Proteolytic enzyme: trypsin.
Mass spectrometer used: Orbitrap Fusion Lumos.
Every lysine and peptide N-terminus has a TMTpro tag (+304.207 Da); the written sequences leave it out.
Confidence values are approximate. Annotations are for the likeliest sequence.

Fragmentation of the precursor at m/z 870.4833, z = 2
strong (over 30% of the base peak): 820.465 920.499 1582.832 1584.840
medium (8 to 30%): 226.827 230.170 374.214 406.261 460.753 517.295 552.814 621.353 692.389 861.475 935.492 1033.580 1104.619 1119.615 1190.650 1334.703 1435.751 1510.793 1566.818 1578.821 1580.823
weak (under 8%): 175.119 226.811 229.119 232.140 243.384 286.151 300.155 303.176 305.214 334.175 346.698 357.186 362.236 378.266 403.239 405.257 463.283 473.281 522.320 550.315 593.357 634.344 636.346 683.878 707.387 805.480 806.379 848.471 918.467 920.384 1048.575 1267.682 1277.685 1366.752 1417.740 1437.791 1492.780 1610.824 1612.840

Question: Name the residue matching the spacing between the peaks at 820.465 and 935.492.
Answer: Gap of 115.027 observed, consistent with residue mass 115.027 for aspartate (D).

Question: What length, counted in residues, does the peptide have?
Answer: Its length is 15 residues.

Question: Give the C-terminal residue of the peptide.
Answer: Arginine (R)

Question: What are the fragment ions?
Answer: 175.119 is y1, 229.119 is internal-LD, 232.140 is y2, 286.151 is y3-NH3, 300.155 is internal-ALD, 303.176 is y3, 305.214 is intact tag, 334.175 is internal-AYV, 357.186 is y4-NH3, 374.214 is y4, 378.266 is a1, 406.261 is b1, 463.283 is b2, 473.281 is y5, 522.320 is a3, 550.315 is b3, 593.357 is a4, 621.353 is b4, 636.346 is y6, 692.389 is b5, 707.387 is y7, 820.465 is y8, 861.475 is prec-H2O(2+), 918.467 is y9-NH3, 920.499 is b7, 935.492 is y9, 1033.580 is b8, 1048.575 is y10, 1104.619 is b9, 1119.615 is y11, 1190.650 is y12, 1267.682 is b10, 1277.685 is y13, 1334.703 is y14, 1366.752 is b11, 1437.791 is b12

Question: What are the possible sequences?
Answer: TGSAALDLAYVAAGR
Posterior probability: 99%